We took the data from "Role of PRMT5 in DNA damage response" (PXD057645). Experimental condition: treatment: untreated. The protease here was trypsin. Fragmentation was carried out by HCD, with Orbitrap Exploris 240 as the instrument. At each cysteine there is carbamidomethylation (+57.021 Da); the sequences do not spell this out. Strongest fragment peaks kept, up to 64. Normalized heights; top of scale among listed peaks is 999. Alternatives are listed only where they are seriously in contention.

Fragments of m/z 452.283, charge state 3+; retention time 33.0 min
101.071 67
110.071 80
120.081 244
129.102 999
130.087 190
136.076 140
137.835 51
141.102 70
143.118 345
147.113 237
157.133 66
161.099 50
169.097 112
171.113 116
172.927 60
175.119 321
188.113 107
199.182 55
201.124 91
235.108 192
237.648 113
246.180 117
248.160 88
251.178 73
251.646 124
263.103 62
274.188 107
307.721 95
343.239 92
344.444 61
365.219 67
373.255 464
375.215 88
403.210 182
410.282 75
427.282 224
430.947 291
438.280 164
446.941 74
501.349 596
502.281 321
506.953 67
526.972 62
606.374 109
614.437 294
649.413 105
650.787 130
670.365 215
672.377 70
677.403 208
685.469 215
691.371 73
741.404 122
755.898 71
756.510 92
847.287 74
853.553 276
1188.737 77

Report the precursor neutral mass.
It is 1353.827 Da, since (m/z − 1.00728) × 3 gives that value.

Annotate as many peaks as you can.
175.119 y1 | 274.188 y2 | 373.255 y3 | 501.349 y4 | 251.178 y4++ | 614.437 y5 | 307.721 y5++ | 685.469 y6 | 343.239 y6++ | 756.510 y7 | 853.553 y8 | 427.282 y8++ | 403.210 b3 | 502.281 b4 | 251.646 b4++ | 670.365 b6 | 741.404 b7 | 438.280 b4-CH4SO | 606.374 b6-CH4SO | 677.403 b7-CH4SO | 375.215 a3 | 430.947 parent-CH4SO+++ | 141.102 int(PA-CO) | 169.097 int(PA)

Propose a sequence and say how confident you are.
RM(+15.99)VVPAALKVVR (confidence 0.99)

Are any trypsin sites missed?
Missed cleavage count: 2; located after R1 and K9.

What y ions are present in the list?
y1, y2, y3, y4, y5, y6, y7 and y8.